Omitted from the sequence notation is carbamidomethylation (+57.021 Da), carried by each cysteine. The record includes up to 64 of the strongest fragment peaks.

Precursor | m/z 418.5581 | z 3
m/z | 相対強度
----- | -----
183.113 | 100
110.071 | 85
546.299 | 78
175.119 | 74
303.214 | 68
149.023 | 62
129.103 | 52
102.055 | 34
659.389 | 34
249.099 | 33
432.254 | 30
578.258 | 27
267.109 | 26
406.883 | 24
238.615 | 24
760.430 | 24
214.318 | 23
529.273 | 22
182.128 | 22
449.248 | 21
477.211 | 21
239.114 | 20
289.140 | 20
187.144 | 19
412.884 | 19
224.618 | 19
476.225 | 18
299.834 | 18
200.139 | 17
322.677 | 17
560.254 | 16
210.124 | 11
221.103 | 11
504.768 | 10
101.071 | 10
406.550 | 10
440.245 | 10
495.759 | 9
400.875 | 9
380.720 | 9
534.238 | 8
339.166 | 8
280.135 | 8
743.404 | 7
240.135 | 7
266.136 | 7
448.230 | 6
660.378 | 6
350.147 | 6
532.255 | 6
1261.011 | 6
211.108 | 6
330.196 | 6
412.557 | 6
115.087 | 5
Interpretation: QVEHTLNEKR 99%
Mods: none; Formula: C52H88N18O18; Calculated mass: 1252.6524 Da; Precursor error: +0.1 ppm; Matched intensity: 64%; Bonds covered: 7 of 9; Protein's organism: Dreissena polymorpha
Annotation: {"101.071": "a(1)", "102.055": "immonium E", "110.071": "immonium H", "175.119": "y(1)", "200.139": "a(2)", "210.124": "b(2)-H2O", "211.108": "b(2)-NH3", "221.103": "internal HT-H2O", "238.615": "b(4)-H2O++", "239.114": "internal HT", "249.099": "internal EH-H2O", "267.109": "internal EH", "289.140": "b(5)-H2O++", "299.834": "y(7)+++", "303.214": "y(2)", "330.196": "y(5)++", "339.166": "b(3)-H2O", "380.720": "y(6)++", "412.557": "prec-H2O+++", "412.884": "prec-NH3+++", "432.254": "y(3)", "440.245": "y(7)-H2O++", "449.248": "y(7)++", "476.225": "b(8)++", "477.211": "b(4)-NH3", "504.768": "y(8)-H2O++", "529.273": "y(4)-NH3", "546.299": "y(4)", "578.258": "b(5)-NH3", "659.389": "y(5)", "743.404": "y(6)-NH3", "760.430": "y(6)"}

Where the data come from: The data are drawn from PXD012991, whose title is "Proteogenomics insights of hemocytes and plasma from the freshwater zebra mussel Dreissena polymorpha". The sample is from Dreissena polymorpha. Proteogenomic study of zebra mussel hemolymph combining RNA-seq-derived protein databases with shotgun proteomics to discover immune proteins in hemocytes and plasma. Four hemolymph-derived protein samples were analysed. The protease here was trypsin. Spectra were acquired on Q Exactive.